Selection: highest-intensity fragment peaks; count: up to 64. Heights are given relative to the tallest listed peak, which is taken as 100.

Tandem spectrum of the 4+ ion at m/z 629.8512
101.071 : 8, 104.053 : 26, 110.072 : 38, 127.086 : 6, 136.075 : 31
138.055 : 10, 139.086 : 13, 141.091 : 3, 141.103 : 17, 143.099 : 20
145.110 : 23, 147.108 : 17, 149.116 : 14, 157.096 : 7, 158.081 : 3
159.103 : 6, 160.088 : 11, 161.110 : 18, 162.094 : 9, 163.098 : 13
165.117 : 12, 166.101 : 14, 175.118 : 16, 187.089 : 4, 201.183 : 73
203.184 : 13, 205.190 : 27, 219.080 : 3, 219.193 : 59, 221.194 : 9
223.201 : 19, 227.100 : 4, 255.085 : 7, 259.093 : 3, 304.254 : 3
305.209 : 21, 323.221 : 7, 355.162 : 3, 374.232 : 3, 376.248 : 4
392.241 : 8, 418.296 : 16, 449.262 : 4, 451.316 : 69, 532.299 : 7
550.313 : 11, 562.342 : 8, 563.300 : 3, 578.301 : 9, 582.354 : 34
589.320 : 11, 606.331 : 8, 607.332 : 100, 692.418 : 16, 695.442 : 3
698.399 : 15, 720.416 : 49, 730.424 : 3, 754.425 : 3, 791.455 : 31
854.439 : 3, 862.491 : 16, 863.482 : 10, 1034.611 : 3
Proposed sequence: (+304.21)-SGTGIAAM(+15.99)SVMRPELIMK(+304.21)
Reliability: 75%
Could also be: (+304.21)-SGTGIAAMSVM(+15.99)RPELIMK(+304.21) (confidence 25%)
These differ only in where the modification sits.
What each peak is, assuming the first:
- y1, 451.316
- y2, 582.354
- y3, 695.442
- y6, 1034.611
- y10^2+, 754.425
- y12^2+, 863.482
- b1, 392.241
- b2, 449.262
- b3, 550.313
- b4, 607.332
- b5, 720.416
- b6, 791.455
- b7, 862.491
- b3-H2O, 532.299
- b4-H2O, 589.320
- a5, 692.418
- Imm-M, 104.053
- cleaved tag, 305.209

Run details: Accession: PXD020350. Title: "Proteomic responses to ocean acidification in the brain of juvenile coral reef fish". Species: Acanthochromis polyacanthus. The sample: material: whole brain; time: juvenile, 5 weeks old; extract: protein, tryptic peptides, SCX fractionated; mixed channels: control and elevated CO2 (short-term, long-term, inter-generational) for sensitive and tolerant parental phenotypes. The enzyme used for digestion was trypsin. Analysis was carried out on Q Exactive HF.